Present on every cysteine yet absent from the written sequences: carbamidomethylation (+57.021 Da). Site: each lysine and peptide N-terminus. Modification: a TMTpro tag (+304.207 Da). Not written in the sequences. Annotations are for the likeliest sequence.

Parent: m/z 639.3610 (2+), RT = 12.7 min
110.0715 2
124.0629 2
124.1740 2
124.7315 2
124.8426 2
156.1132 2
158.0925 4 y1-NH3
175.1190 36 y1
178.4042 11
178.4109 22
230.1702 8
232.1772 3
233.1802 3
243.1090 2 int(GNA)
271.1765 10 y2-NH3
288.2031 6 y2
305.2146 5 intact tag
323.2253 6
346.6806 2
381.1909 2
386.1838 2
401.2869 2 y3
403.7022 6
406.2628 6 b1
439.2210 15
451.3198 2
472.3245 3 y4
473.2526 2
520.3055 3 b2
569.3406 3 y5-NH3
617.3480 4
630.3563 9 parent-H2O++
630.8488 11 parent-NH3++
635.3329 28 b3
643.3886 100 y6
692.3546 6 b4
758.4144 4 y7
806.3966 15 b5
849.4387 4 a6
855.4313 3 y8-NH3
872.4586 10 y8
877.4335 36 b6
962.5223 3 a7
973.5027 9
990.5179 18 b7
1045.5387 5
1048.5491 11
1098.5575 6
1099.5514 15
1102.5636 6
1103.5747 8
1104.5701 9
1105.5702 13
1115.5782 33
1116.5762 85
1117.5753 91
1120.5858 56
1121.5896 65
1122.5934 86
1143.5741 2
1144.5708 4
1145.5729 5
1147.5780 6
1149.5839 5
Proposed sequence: TNDGNAILR (99%)
Chemical formula: C47[13C]7H93N15[15N]2O18
Share of listed intensity explained: 34%
Bond coverage: 8 of 8
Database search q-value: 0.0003
Protein match: T-complex protein 1 subunit gamma (CCT3, P49368)
Protein positions: 60-68
Organism: Homo sapiens
Termini: one end was not made by the enzyme
Residues whose order the peaks leave open: none

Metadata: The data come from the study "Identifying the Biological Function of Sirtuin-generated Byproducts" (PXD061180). The sample was prepared from Homo sapiens. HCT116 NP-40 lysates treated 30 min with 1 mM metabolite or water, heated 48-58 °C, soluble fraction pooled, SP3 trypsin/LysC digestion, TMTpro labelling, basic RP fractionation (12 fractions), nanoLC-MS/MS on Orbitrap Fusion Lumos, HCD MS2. Sample conditions: strain: HCT116; material: cell lysate; extract: soluble fraction after 48-58 °C heat gradient; multiplexed treatments: water control, O-acetyl-ADP-ribose, ADP-ribose, nicotinamide, NAD, AMP (1 mM each). Enzyme: trypsin. Mass spectrometer Orbitrap Fusion Lumos, fragmentation HCD.